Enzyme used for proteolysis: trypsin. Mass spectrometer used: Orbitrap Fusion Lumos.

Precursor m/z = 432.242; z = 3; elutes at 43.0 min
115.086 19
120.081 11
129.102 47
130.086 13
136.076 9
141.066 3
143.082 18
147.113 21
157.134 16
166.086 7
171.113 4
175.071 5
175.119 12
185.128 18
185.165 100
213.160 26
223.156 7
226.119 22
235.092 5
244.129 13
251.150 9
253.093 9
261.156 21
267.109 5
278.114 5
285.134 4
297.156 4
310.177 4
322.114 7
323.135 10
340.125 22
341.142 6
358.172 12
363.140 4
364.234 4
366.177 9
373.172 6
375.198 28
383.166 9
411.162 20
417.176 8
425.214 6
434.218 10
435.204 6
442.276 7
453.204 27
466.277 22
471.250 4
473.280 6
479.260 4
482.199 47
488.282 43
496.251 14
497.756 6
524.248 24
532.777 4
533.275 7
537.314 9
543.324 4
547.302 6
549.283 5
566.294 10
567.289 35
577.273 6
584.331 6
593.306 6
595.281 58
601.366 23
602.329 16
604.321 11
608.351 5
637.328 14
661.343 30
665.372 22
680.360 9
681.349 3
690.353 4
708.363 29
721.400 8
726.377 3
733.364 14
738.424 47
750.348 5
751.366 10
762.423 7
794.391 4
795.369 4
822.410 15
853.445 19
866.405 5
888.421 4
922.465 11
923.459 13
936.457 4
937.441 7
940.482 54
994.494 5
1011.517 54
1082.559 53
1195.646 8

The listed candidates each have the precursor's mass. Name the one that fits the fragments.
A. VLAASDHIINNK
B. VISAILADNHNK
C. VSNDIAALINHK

VLAASDHIINNK (A). A count of matched b and y ions gives 12 for A, 5 for B and 2 for C.

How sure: 0.99
What each peak is: y1 (147.113), y2 (261.156), y3 (375.198), y4 (488.282), y5 (601.366), y6 (738.424), y7 (853.445), y8 (940.482), y9 (1011.517), y10 (1082.559), y11 (1195.646), b2 (213.160), y1-H2O (129.102), y1-NH3 (130.086), y2-NH3 (244.129), y3-NH3 (358.172), y6-NH3 (721.400), y8-H2O (922.465), y8-NH3 (923.459), y9-NH3 (994.494), y9-NH3++ (497.756), y10-H2O++ (532.777), b11-NH3++ (566.294), a2 (185.165), int AA-CO (115.086), int AA (143.082), int LA-CO (157.134), int LA (185.128), int HI-CO (223.156), int HI (251.150), int DH (253.093), int SDH-H2O (322.114), int SDH (340.125), int HII (364.234), int DHI (366.177), int ASDH (411.162), int DHII (479.260)